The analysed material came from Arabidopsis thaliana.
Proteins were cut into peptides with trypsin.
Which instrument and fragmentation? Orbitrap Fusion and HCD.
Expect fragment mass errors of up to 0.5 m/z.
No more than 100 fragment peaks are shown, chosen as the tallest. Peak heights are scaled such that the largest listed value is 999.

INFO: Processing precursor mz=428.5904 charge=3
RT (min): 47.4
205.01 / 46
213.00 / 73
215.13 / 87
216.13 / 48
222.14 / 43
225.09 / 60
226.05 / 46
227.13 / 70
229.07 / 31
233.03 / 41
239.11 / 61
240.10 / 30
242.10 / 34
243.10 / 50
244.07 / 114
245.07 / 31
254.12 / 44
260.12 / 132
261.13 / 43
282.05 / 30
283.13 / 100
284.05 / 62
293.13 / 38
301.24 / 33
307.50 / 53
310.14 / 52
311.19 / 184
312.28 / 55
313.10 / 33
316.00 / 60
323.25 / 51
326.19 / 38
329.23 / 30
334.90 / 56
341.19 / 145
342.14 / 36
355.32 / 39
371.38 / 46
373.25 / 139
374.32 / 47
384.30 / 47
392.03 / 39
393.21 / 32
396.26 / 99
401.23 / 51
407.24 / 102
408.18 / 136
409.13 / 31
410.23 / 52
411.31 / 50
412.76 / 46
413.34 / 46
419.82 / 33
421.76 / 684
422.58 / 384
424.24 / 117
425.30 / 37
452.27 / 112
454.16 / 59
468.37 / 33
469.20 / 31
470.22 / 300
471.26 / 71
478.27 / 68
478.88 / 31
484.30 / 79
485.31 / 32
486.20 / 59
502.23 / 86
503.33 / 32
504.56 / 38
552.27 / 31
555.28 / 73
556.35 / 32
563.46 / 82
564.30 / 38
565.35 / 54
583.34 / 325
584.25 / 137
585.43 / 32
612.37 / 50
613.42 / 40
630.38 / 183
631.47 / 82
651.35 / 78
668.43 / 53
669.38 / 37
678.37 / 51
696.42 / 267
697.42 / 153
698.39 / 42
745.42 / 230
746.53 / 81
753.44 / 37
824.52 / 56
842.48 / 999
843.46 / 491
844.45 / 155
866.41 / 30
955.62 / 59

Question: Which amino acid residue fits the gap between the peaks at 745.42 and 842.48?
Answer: They sit 97.06 apart, and that matches proline (P) (residue mass 97.05).

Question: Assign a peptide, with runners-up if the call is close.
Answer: GTGLIPDKEILK
Estimated confidence: near certain

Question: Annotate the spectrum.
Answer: {"260.12": "y2", "311.19": "b4-H2O", "329.23": "b4", "373.25": "y3", "374.32": "y3 isotope", "421.76": "y7²⁺", "424.24": "b5-H2O", "425.30": "b5-H2O isotope", "478.27": "y8²⁺", "484.30": "y4-H2O", "502.23": "y4", "503.33": "y4 isotope", "563.46": "y10²⁺", "612.37": "y5-H2O", "630.38": "y5", "631.47": "y5 isotope", "745.42": "y6", "746.53": "y6 isotope", "842.48": "y7", "843.46": "y7 isotope", "955.62": "y8"}

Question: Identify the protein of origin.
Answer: S-adenosylmethionine synthase 2 (SAM2, P17562), residues 324 to 335 (shared; other genes: 2).

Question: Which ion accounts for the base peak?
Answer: The peak at m/z 842.48 belongs to y7, i.e. the last 7 residues (PDKEILK), charge 1+.

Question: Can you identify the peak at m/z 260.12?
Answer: What appears at m/z 260.12 is y2, namely the last 2 residues (LK), charge 1+.

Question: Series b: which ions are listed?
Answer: b4.